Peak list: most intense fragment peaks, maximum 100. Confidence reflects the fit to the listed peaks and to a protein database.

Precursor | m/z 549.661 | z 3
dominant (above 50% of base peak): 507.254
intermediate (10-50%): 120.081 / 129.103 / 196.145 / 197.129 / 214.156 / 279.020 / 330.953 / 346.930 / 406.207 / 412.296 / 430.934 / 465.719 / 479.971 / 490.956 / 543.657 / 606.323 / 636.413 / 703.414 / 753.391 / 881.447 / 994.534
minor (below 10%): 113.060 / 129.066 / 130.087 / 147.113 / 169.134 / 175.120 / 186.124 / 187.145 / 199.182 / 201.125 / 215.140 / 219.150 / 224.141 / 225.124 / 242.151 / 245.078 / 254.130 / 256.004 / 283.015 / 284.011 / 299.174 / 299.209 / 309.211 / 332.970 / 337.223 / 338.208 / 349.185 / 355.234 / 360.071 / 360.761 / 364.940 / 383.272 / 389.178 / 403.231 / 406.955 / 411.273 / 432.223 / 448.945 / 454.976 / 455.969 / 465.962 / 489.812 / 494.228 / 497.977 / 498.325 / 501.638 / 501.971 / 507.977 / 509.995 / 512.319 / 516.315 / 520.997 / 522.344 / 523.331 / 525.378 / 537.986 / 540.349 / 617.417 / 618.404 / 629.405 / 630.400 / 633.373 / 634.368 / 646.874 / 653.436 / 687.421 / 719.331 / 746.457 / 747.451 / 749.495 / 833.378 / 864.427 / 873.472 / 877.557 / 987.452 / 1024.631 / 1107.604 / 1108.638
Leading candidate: RRARLLQFVTGSSR
Reliability: near certain, 99%
PTMs: none | Elemental formula: C70H123N27O19 | Calculated monoisotopic mass: 1645.9489 Da | Backbone bonds with an ion: 9 of 13 | Taxon: Homo sapiens
Peak assignments: y(5) (507.254) | y(7) (753.391) | y(6) (606.323) | y(4) (406.207) | imm. F (120.081) | p-H2O+++ (543.657) | y(8) (881.447) | int LQ-CO (214.156) | y(9) (994.534) | b(5)-NH3 (636.413) | b(7)-NH3 (877.557) | y(1) (175.120) | b(6)-NH3 (749.495) | int LQ (242.151) | y(8)-H2O++ (432.223) | b(5) (653.436) | b(4) (540.349) | y(3) (349.185) | y(8)-NH3 (864.427) | b(8)-H2O++ (512.319) | int LLQ (355.234) | b(4)-H2O (522.344) | y(5)++ (254.130) | int VT (201.125) | y(4)-NH3 (389.178)

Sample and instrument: Organism(s): Homo sapiens. Fragmentation technique: HCD.